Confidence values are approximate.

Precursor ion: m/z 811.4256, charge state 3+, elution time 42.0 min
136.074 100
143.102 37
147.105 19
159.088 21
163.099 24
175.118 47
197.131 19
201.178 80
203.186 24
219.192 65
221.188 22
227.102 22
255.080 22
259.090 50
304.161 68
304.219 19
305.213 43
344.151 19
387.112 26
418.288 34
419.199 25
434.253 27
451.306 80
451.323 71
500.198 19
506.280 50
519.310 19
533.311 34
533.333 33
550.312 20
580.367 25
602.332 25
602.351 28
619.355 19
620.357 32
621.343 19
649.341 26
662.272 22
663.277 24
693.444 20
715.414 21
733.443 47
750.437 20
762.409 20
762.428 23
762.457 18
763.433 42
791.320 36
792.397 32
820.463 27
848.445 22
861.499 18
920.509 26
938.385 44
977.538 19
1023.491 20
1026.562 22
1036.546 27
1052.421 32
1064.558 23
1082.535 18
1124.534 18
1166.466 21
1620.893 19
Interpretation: (+304.21)-SNISGMETNMEQLLEK(+304.21)
Confidence in the match: good, 90%
Could also be: n/a
PTMs: an iTRAQ 8-plex tag on the N-terminus and an iTRAQ 8-plex tag on K16
Chemical formula: C88[13C]14H174N26[15N]2O35S2
Theoretical neutral mass: 2431.2548 Da
Cleavages seen: 7 of 15
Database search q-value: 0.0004
Neutral mass: 2431.255 Da
Annotation: tag ion (305.213); y1 (451.323); b2 (506.280); y2 (580.367); b3-17 (602.351); y3 (693.444); b5 (763.433); b7 (1023.491); b8 (1124.534)

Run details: Sample species: Arachis hypogaea. Sample conditions: run type: fraction series; material: shell; extract: high-pH reversed-phase peptide fraction; itraq channels: mixed treatment conditions. Peptides were generated by digestion with trypsin. Instrument used: TripleTOF 5600.